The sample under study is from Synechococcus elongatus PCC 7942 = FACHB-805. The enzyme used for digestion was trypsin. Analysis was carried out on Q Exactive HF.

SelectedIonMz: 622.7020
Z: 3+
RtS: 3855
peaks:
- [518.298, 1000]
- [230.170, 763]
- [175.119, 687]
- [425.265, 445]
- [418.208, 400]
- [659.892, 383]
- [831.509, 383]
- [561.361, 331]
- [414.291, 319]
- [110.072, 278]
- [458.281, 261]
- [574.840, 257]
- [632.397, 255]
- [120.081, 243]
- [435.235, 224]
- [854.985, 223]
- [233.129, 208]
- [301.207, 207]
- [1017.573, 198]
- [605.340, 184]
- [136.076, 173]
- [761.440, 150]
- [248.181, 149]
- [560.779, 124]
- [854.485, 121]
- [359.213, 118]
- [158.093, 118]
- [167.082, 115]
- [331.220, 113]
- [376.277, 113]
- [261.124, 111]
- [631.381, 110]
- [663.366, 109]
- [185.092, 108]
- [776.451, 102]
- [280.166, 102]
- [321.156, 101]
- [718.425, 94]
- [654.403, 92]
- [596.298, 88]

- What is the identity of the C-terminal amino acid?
  Arginine, symbol R.

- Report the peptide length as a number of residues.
  12 amino acid residues.

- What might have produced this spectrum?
  [TMT6plex]-FK[TMT6plex]DADLIGIPYR (99%)

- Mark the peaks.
  120.08: Imm-F, 136.08: Imm-Y, 158.09: y1-NH3, 175.12: y1, 230.17: tag ion, 233.13: int. PY-CO, 261.12: int. PY, 321.16: y2-NH3, 418.21: y3-NH3, 425.27: b3^2, 435.24: y3, 518.30: b5^2, 574.84: b6^2, 605.34: y5, 631.38: b7^2, 659.89: b8^2, 718.43: y6, 831.51: y7, 1017.57: y9